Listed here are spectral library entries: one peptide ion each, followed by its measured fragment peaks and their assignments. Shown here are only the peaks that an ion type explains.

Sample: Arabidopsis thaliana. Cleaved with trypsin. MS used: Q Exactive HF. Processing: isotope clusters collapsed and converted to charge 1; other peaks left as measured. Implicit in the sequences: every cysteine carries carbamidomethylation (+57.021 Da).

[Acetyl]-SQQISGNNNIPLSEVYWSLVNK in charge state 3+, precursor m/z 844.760
183.149=72 "internal IP-CO"
201.123=11 "internal IS"
211.144=53 "internal IP"
229.093=27 "internal NN"
229.116=12 "internal EV"
240.098=289 "b2-H2O"
242.151=10 "internal QI"
244.130=18 "y2-NH3"
257.124=100 "internal QQ"
258.107=64 "b2"
261.156=91 "y2"
280.167=20 "internal PLS-H2O"
298.177=30 "internal PLS"
360.222=47 "y3"
368.156=42 "b3-H2O"
369.143=23 "b3-NH3"
386.167=370 "b3"
400.159=21 "internal GNNN"
471.258=21 "a4"
473.307=39 "y4"
499.250=207 "b4"
526.289=51 "internal PLSEV"
560.342=106 "y5"
586.284=54 "b5"
689.349=50 "internal PLSEVY"
746.419=107 "y6"
909.484=173 "y7"
968.404=35 "b9-NH3"
985.436=70 "b9"
1008.545=84 "y8"
1081.494=20 "b10-NH3"
1098.519=94 "b10"
1137.595=35 "y9"
1224.624=149 "y10"
1337.697=36 "y11"
1416.741=28 "y12-H2O"
1434.762=999 "y12"
Posterior probability: 99%

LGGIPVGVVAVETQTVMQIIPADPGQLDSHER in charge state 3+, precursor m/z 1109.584
228.134=104 "b3"
254.150=16 "internal PVG"
260.106=38 "internal MQ"
284.124=24 "internal PAD"
313.223=246 "a4"
341.218=77 "b4"
353.218=41 "internal PVGV"
373.190=21 "internal MQI"
452.286=34 "internal QIIP"
509.349=11 "a6"
523.324=40 "internal PVGVVA"
528.252=60 "y4"
537.340=29 "b6"
643.280=20 "y5"
693.430=73 "b8"
756.363=18 "y6"
792.501=38 "b9"
863.537=21 "b10"
941.448=12 "y8"
962.606=30 "b11"
1038.495=653 "y9"
1091.645=16 "b12"
1153.526=34 "y10"
1224.569=24 "y11"
1321.611=999 "y12"
1395.719=21 "y26(2+)"
1403.790=60 "b15-H2O"
1434.696=218 "y13"
1502.857=167 "b16-H2O"
1520.871=25 "b16"
1547.781=55 "y14"
1675.840=35 "y15"
1806.887=27 "y16"
2236.095=18 "y20"
2535.253=43 "y23"
2634.323=61 "y24"
2733.382=11 "y25"
2790.399=48 "y26"
2968.506=42 "y28-H2O"
2986.521=355 "y28"
Posterior probability: 99%

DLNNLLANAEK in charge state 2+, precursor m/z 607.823
84.045=28 "immonium E-H2O"
84.082=36 "immonium K-NH3"
86.097=330 "immonium L/I"
87.056=83 "immonium N"
88.040=139 "a1"
102.056=44 "immonium E"
129.102=96 "y1-H2O"
130.087=39 "y1-NH3"
147.113=119 "y1"
158.093=15 "internal AN-CO"
185.129=13 "internal LA"
186.088=36 "internal AN"
199.182=38 "internal LL-CO"
200.140=16 "internal LN-CO"
201.123=999 "a2"
227.176=16 "internal LL"
228.134=70 "internal LN"
229.094=161 "internal NN"
229.119=258 "b2"
258.145=81 "y2-H2O"
276.155=69 "y2"
299.172=36 "internal LAN"
325.150=55 "b3-H2O"
341.218=16 "internal NLL"
342.176=102 "internal LNN"
347.193=107 "y3"
429.212=16 "a4"
440.174=108 "b4-NH3"
444.210=16 "y4-NH3"
457.203=132 "b4"
461.237=192 "y4"
485.254=17 "y9-NH3(2+)"
515.246=35 "y5-NH3"
532.272=496 "y5"
542.292=37 "a5"
553.260=60 "b5-NH3"
570.287=121 "b5"
645.357=730 "y6"
758.439=259 "y7"
855.457=31 "y8-NH3"
872.483=254 "y8"
969.499=121 "y9-NH3"
986.525=266 "y9"
Posterior probability: 99%

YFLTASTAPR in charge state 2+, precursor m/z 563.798
86.097=212 "immonium L/I"
120.081=259 "immonium F"
136.076=575 "immonium Y"
141.102=33 "internal AP-CO"
158.093=17 "y1-NH3"
159.076=14 "internal AS"
169.097=47 "internal AP"
173.093=10 "internal TA"
175.119=184 "y1"
187.143=21 "internal LT-CO"
197.128=19 "internal LT-H2O"
215.139=82 "internal LT"
233.166=22 "internal FL-CO"
255.145=64 "y2-NH3"
261.161=19 "internal FL"
272.173=66 "y2"
283.144=999 "a2"
311.138=588 "b2"
343.210=22 "y3"
399.727=18 "y8-H2O(2+)"
424.222=37 "b3"
444.258=47 "y4"
473.261=39 "y9-H2O(2+)"
525.277=15 "b4"
531.289=276 "y5"
602.326=393 "y6"
685.365=15 "y7-H2O"
703.372=694 "y7"
798.448=56 "y8-H2O"
816.457=775 "y8"
963.514=61 "y9"
Posterior probability: 99%

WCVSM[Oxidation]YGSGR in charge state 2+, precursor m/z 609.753
133.042=36 "immonium C(cam)"
136.076=75 "immonium Y"
159.091=999 "immonium W"
175.119=144 "y1"
232.140=47 "y2"
319.123=274 "a2"
319.169=48 "y3"
347.116=551 "b2"
376.193=196 "y4"
387.164=40 "y7(2+)"
446.184=67 "b3"
516.715=48 "y9(2+)"
539.258=279 "y5"
622.294=72 "y6-CH4SO"
686.288=140 "y6"
709.327=446 "y7-CH4SO"
773.323=713 "y7"
808.396=577 "y8-CH4SO"
872.393=659 "y8"
968.425=265 "y9-CH4SO"
1032.423=369 "y9"
Posterior probability: 99%

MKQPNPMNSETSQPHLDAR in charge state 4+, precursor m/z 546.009
174.088=20 "internal NS-CO"
175.120=75 "y1"
189.087=33 "internal TS"
202.082=68 "internal NS"
212.103=109 "internal PN"
216.098=17 "internal SQ"
217.082=39 "internal SE"
229.120=21 "y4-NH3(2+)"
235.118=18 "internal PH"
246.156=442 "y2"
260.144=86 "b2"
291.641=19 "b5-NH3(2+)"
313.113=39 "internal NSE-H2O"
331.126=48 "internal NSE"
343.144=57 "internal NPM"
361.186=77 "y3"
388.200=141 "b3"
432.174=20 "internal NSET"
463.228=54 "internal PHLD"
474.271=63 "y4"
485.254=32 "b4"
514.740=22 "b9(2+)"
582.272=106 "b5-NH3"
599.296=298 "b5"
611.323=65 "y5"
611.790=22 "y11-H2O(2+)"
668.814=59 "y12-H2O(2+)"
677.820=258 "y12(2+)"
679.318=105 "b6-NH3"
696.349=314 "b6"
708.379=999 "y6"
791.869=47 "y14(2+)"
810.373=29 "b7-NH3"
819.416=33 "y7-NH3"
836.431=52 "y7"
923.473=110 "y8"
1024.516=285 "y9"
1135.548=58 "y10-H2O"
1153.551=135 "y10"
1240.591=222 "y11"
1337.609=150 "y12-NH3"
1485.667=72 "y13"
1565.706=89 "y14-NH3"
1582.727=160 "y14"
Posterior probability: 99%